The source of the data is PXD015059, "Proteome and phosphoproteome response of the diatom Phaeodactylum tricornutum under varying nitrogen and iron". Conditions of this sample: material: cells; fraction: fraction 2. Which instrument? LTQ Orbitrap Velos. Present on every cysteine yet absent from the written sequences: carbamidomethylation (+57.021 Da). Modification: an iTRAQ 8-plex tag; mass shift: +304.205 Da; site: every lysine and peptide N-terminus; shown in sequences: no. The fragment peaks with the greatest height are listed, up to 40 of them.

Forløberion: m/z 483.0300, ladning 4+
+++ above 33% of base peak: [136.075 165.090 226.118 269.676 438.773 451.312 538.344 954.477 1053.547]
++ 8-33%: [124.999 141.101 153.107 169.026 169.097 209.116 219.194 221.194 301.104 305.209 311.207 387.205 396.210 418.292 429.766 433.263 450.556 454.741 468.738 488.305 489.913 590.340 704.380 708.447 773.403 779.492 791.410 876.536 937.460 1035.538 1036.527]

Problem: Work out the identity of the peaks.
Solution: 451.312 y1 +K, 538.344 y2 +S, 269.676 y2²⁺, 708.447 y4 +GL, 779.492 y5 +A, 876.536 y6 +P, 438.773 y6²⁺, 488.305 y7²⁺ +V, 418.292 b1 +L, 590.340 b3 +GD, 704.380 b4 +N, 791.410 b5 +S, 954.477 b6 +Y, 1053.547 b7 +V, 429.766 y6-H2O²⁺, 773.403 b5-H2O, 1035.538 b7-H2O, 141.101 internal-PA-CO, 169.097 internal-PA, 226.118 internal-PAG, 136.075 imm(Y), 305.209 tag ion, 1036.527 b7-H2O+i

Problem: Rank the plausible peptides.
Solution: LGDNSYVPAGLSK
Match probability: 90%

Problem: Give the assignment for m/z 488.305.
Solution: It is y7²⁺ at m/z 488.305: the last 7 residues (VPAGLSK), charge 2+.

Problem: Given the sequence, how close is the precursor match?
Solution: Theory gives m/z 483.0280; the error is then +4.2 ppm.

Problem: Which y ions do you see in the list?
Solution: y1, y2, y4, y5, y6 and y7.